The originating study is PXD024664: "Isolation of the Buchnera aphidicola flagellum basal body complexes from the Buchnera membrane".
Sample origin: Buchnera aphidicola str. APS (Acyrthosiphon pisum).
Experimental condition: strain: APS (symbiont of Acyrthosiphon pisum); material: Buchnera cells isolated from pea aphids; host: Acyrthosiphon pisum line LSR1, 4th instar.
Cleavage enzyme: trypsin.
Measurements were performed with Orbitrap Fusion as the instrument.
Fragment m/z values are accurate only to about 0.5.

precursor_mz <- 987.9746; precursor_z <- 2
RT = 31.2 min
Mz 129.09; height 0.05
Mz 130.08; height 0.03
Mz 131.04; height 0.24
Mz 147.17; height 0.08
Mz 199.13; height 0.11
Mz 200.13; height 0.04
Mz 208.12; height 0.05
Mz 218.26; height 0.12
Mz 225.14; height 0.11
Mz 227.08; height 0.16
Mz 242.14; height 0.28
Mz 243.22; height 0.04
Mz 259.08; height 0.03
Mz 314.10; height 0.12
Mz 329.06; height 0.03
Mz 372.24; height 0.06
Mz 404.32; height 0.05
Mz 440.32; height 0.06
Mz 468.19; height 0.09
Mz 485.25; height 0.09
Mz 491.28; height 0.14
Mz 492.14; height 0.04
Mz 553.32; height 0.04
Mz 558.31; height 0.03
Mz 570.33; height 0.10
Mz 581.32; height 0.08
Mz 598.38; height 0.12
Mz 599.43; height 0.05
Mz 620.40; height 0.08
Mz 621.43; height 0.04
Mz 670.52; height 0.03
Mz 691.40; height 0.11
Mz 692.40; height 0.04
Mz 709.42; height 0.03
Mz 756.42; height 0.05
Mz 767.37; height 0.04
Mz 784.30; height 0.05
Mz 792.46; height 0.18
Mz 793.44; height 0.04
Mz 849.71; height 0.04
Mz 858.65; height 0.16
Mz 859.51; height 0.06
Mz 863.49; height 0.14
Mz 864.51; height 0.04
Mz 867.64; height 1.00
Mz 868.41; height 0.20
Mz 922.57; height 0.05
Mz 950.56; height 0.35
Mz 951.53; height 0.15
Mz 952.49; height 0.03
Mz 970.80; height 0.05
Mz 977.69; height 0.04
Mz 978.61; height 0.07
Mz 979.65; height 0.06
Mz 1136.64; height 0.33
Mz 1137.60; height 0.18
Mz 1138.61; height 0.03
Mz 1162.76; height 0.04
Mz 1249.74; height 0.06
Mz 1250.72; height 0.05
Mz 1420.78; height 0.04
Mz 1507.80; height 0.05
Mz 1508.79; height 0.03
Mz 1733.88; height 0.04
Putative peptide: LQPESGNLWSATAESGEAK (0.99)
PTMs: none | Chemical formula: C84H131N23O32 | Mass error: +0.8 ppm | Intensity explained: 65% | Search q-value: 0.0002 | Protein match: Flagellar hook protein FlgE (flgE, P57422) | Observed mass: 1973.935 Da | Stretches of unproven order: L1-Q2, P3-E4, G6-N7, G16-E17
Labelled peaks:
| m/z | ion |
|---|---|
| 147.17 | y1 |
| 218.26 | y2 |
| 404.32 | y4 |
| 491.28 | y5 |
| 620.40 | y6 |
| 691.40 | y7 |
| 792.46 | y8 |
| 863.49 | y9 |
| 950.56 | y10 |
| 1136.64 | y11 |
| 1249.74 | y12 |
| 1420.78 | y14 |
| 1507.80 | y15 |
| 1733.88 | y17 |
| 867.64 | y17++ |
| 242.14 | b2 |
| 468.19 | b4 |
| 129.09 | y1-H2O |
| 858.65 | y17-H2O++ |
| 922.57 | y18-H2O++ |
| 225.14 | b2-NH3 |
| 709.42 | b7-NH3 |
| 440.32 | a4 |
| 492.14 | y5 isotope |
| 621.43 | y6 isotope |
| 692.40 | y7 isotope |
| 793.44 | y8 isotope |
| 864.51 | y9 isotope |
| 951.53 | y10 isotope |
| 1137.60 | y11 isotope |
| 1250.72 | y12 isotope |
| 1508.79 | y15 isotope |